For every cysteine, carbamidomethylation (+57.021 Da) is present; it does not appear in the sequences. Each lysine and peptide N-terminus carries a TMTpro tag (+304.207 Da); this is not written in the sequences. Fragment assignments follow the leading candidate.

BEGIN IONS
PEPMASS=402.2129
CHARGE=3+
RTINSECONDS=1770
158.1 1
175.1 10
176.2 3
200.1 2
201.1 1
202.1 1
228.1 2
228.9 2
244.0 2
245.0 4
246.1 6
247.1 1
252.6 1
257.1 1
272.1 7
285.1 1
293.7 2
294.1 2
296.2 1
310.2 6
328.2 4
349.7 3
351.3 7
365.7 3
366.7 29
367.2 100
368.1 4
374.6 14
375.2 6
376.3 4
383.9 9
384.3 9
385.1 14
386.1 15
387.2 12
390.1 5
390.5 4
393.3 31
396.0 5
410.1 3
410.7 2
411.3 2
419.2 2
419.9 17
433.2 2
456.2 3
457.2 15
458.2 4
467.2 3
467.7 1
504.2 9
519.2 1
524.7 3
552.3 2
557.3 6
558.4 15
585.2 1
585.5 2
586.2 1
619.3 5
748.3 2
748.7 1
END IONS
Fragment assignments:
175.1	y1
272.1	y2
293.7	y5^2+
310.2	b4^2+
351.3	y6^2+
374.6	b5^2+
386.1	y3
410.1	b6^2+
457.2	y4
467.2	b7^2+
504.2	b3
619.3	b4
748.3	b5
Best candidate: AGADEANPR (prob. 99%)
Elemental formula: C43[13C]7H82N14[15N]2O18
Calculated mass: 1203.6169 Da
Precursor mass error: +0.0 ppm
Backbone bonds with an ion: 6 of 8

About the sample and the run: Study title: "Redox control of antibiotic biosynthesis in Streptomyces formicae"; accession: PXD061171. Biological source: Streptomyces formicae. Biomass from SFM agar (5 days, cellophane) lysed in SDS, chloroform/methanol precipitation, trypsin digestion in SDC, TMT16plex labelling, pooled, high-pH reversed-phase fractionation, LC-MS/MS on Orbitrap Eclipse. The sample: material: whole-cell biomass; medium: SFM agar; time: 5 days growth. Digestion was done with trypsin. MS/MS on Orbitrap Eclipse, fragmentation by CID. Fragment m/z values are accurate only to about 0.5.